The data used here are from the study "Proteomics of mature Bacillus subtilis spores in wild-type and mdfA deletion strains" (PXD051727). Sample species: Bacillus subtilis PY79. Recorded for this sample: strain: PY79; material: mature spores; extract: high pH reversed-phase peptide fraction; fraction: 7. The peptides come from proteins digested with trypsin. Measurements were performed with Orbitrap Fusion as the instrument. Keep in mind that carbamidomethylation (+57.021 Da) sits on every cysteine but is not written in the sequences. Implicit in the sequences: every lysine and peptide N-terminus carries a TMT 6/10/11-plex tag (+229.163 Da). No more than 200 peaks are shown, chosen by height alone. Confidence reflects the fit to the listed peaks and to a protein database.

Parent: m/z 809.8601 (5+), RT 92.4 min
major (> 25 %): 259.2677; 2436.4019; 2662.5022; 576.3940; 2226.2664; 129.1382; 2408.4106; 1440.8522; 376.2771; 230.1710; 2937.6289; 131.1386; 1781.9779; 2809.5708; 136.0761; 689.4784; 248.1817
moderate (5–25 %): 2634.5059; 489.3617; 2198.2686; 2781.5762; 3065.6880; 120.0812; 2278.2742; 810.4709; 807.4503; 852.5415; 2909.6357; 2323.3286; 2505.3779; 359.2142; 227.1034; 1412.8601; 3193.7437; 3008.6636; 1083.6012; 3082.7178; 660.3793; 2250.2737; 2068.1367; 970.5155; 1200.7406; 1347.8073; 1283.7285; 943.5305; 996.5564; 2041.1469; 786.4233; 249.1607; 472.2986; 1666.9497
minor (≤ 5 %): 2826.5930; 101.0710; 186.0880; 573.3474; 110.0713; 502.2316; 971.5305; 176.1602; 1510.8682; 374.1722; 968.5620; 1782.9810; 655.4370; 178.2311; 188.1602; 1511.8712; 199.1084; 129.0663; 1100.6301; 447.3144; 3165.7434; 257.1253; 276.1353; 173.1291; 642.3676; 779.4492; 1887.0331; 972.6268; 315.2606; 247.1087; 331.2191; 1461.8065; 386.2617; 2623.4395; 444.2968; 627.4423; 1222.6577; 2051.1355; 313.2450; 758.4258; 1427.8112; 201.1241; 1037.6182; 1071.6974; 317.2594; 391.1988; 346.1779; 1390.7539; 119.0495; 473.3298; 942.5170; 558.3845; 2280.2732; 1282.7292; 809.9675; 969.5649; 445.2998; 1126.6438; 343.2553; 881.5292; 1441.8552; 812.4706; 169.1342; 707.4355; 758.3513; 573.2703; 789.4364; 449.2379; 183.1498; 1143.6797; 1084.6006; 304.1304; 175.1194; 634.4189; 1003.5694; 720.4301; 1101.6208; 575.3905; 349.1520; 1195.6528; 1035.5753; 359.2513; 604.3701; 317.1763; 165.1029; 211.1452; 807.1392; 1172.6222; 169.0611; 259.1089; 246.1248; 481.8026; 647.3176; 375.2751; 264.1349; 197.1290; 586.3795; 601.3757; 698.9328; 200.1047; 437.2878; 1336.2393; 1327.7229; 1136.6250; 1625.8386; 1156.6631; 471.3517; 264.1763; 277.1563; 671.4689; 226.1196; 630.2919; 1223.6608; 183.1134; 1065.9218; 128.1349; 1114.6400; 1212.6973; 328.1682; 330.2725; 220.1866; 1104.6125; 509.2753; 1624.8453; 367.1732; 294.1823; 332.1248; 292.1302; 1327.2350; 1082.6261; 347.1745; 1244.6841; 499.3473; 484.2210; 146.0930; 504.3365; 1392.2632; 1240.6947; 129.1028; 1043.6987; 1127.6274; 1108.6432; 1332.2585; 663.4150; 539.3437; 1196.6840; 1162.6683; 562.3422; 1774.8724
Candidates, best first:
* EITSFYLKPEDSKPLPEFQAGQYISIK, high, 99%
Mods: only the fixed ones | Chemical formula: C178[13C]16H302N36[15N]4O52 | Theoretical neutral mass: 4044.2635 Da | Explained intensity: 74% | Protein: Flavohemoprotein (hmp, P49852) | Organism: Bacillus subtilis | Stretches of unproven order: P9-E10, S12-K13, P16-E17
Peak annotations: 101.0710 is immonium Q; 120.0812 is immonium F; 128.1349 is reporter; 129.0663 is AG internal; 129.1382 is reporter; 131.1386 is reporter; 136.0761 is immonium Y; 173.1291 is IS-CO internal; 183.1134 is IS-H2O internal; 183.1498 is PL-CO internal; 186.0880 is GQ internal; 199.1084 is PE-CO internal; 200.1047 is QA internal; 201.1241 is IS internal; 211.1452 is PL internal; 227.1034 is PE internal; 230.1710 is tag ion; 249.1607 is YL-CO internal; 257.1253 is QAG internal; 264.1349 is QY-CO internal; 276.1353 is FQ internal; 277.1563 is YL internal; 292.1302 is QY internal; 331.2191 is a1; 347.1745 is FQA internal; 349.1520 is GQY internal; 359.2142 is b1; 359.2513 is y1-NH3; 374.1722 is PEF internal; 376.2771 is y1; 445.2998 is SK internal; 449.2379 is ITSF internal; 471.3517 is y2-H2O; 472.2986 is b2; 481.8026 is y6-H2O(2+); 489.3617 is y2; 502.2316 is PEFQ internal; 558.3845 is y3-H2O; 573.2703 is PEFQA internal; 573.3474 is b3; 576.3940 is y3; 630.2919 is PEFQAG internal; 634.4189 is YLK internal; 642.3676 is b4-H2O; 655.4370 is SKPL internal; 660.3793 is b4; 671.4689 is y4-H2O; 689.4784 is y4; 779.4492 is a5; 786.4233 is PEDSK internal; 789.4364 is b5-H2O; 807.4503 is b5; 852.5415 is y5; 942.5170 is a6; 970.5155 is b6; 1003.5694 is b20(3+); 1037.6182 is y7; 1083.6012 is b7; 1084.6006 is b7+i; 1412.8601 is a8; 1440.8522 is b8; 1441.8552 is b8+i; 1666.9497 is b10; 1781.9779 is b11; 1782.9810 is b11+i; 2198.2686 is a13; 2226.2664 is b13; 2323.3286 is b14; 2408.4106 is a15; 2436.4019 is b15; 2634.5059 is a17; 2662.5022 is b17; 2781.5762 is a18; 2809.5708 is b18; 2909.6357 is a19; 2937.6289 is b19; 3008.6636 is b20; 3065.6880 is b21; 3165.7434 is a22; 3193.7437 is b22